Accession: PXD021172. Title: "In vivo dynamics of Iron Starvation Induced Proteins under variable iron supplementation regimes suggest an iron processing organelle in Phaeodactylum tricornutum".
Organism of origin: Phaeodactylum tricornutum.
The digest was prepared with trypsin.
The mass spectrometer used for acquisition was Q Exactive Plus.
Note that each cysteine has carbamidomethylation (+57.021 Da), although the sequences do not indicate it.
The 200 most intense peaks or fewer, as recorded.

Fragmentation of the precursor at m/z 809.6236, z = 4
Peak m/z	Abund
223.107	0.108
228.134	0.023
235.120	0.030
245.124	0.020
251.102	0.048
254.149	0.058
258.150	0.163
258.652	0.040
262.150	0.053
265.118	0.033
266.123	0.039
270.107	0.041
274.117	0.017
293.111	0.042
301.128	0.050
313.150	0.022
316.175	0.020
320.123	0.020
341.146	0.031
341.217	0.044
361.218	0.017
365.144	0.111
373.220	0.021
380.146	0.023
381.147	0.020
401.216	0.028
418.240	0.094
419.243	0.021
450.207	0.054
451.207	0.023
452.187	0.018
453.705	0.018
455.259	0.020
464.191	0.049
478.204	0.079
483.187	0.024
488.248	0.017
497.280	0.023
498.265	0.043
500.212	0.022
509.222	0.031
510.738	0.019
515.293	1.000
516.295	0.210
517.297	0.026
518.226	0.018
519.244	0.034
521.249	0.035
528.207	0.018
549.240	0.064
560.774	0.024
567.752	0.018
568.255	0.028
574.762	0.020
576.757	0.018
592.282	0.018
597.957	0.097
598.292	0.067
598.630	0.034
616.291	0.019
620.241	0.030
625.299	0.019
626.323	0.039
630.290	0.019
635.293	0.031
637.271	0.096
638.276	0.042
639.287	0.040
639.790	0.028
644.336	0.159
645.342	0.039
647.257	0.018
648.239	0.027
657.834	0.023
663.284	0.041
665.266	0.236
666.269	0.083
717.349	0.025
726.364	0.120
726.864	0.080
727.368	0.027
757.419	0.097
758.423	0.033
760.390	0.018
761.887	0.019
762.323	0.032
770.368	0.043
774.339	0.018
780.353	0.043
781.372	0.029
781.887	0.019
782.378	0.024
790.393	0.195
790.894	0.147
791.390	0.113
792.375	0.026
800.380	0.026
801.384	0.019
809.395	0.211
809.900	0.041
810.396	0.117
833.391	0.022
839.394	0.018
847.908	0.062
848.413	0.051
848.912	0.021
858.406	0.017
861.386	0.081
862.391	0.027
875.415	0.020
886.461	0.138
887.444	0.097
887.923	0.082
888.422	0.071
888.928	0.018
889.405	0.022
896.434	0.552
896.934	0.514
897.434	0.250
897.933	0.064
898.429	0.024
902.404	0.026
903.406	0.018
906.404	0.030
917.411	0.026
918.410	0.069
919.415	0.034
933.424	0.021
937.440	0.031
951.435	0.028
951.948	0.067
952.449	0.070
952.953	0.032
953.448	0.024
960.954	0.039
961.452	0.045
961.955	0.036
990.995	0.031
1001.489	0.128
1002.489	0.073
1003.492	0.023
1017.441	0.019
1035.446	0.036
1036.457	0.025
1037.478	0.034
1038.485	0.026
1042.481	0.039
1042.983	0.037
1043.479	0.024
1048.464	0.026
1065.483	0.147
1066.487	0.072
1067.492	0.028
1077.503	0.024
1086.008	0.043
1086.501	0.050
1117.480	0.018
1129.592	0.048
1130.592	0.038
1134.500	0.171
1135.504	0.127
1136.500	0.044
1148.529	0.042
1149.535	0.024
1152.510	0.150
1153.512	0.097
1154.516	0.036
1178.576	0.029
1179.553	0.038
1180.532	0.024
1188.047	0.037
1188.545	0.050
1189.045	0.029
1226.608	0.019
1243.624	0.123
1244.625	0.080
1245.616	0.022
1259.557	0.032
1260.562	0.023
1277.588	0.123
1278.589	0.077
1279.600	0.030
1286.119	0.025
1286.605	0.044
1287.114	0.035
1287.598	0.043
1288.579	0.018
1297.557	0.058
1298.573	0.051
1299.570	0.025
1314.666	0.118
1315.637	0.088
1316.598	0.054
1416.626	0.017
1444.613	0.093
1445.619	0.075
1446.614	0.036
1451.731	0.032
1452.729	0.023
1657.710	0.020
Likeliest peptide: SNYYHPVGFSYEPDGAHANKDELEPGVSR (prob. 99%)
Modifications: none
Monoisotopic mass: 3234.4643 Da
Bond coverage: 25 of 28
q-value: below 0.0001
Protein: Iron starvation induced protein (ISIP3, B7G4H8)
Location: 71-99
Measured neutral mass: 3234.465 Da
Residues whose order the peaks leave open: S1-Y3, S28-R29
Annotation: 223.107 = internal SY-CO, 235.120 = internal HP, 245.124 = y2-NH3, 251.102 = internal SY, 254.149 = internal PVG, 258.150 = y5^2, 258.652 = y5^2 M+1, 262.150 = y2, 265.118 = internal YE-CO, 266.123 = internal GAH, 270.107 = internal PDG, 293.111 = internal YE, 301.128 = internal YH, 341.146 = internal PDGA, 361.218 = y3, 365.144 = b3, 380.146 = internal SYE, 401.216 = y4-NH3, 418.240 = y4, 419.243 = y4 M+1, 464.191 = internal YYH, 478.204 = internal PDGAH, 488.248 = internal PVGFS, 497.280 = y5-H2O, 498.265 = y5-NH3, 500.212 = a4, 515.293 = y5, 516.295 = y5 M+1, 517.297 = y5 M+2, 528.207 = b4, 549.240 = internal PDGAHA, 567.752 = b10-H2O^2, 576.757 = b10^2, 597.957 = y17^3, 598.292 = y17^3 M+1, 598.630 = y17^3 M+2, 626.323 = y6-H2O, 637.271 = a5, 638.276 = a5 M+1, 644.336 = y6, 645.342 = y6 M+1, 647.257 = b5-H2O, 648.239 = b5-NH3, 657.834 = y12^2, 665.266 = b5, 666.269 = b5 M+1, 726.364 = y13^2, 726.864 = y13^2 M+1, 727.368 = y13^2 M+2, 757.419 = y7, 758.423 = y7 M+1, 761.887 = y14^2, 762.323 = b6, 781.887 = y15-NH3^2, 790.393 = y15^2, 790.894 = y15^2 M+1, 791.390 = y15^2 M+2, 833.391 = a7, 839.394 = y16-NH3^2, 847.908 = y16^2, 848.413 = y16^2 M+1, 848.912 = y16^2 M+2, 861.386 = b7, 862.391 = b7 M+1, 886.461 = y8, 887.923 = y17-NH3^2, 888.422 = y17-NH3^2 M+1, 888.928 = y17-NH3^2 M+2, 896.434 = y17^2, 896.934 = y17^2 M+1, 897.434 = y17^2 M+2, 897.933 = y17^2 M+3, 918.410 = b8, 919.415 = b8 M+1, 951.948 = y18-H2O^2, 952.449 = y18-H2O^2 M+1, 952.953 = y18-H2O^2 M+2, 953.448 = y18-H2O^2 M+3, 960.954 = y18^2, 961.452 = y18^2 M+1, 961.955 = y18^2 M+2, 1001.489 = y9, 1002.489 = y9 M+1, 1003.492 = y9 M+2, 1037.478 = a9, 1038.485 = a9 M+1, 1042.481 = y19^2, 1042.983 = y19^2 M+1, 1043.479 = y19^2 M+2, 1065.483 = b9, 1066.487 = b9 M+1, 1067.492 = b9 M+2, 1086.008 = y20^2, 1086.501 = y20^2 M+1, 1129.592 = y10, 1130.592 = y10 M+1, 1134.500 = b10-H2O, 1135.504 = b10-H2O M+1, 1136.500 = b10-H2O M+2, 1152.510 = b10, 1153.512 = b10 M+1, 1154.516 = b10 M+2, 1188.047 = y22^2, 1188.545 = y22^2 M+1, 1189.045 = y22^2 M+2, 1226.608 = y11-NH3, 1243.624 = y11, 1244.625 = y11 M+1, 1277.588 = y24-NH3^2, 1286.119 = y24^2, 1297.557 = b11-H2O, 1314.666 = y12, 1416.626 = a12, 1444.613 = b12, 1445.619 = b12 M+1, 1446.614 = b12 M+2, 1451.731 = y13, 1452.729 = y13 M+1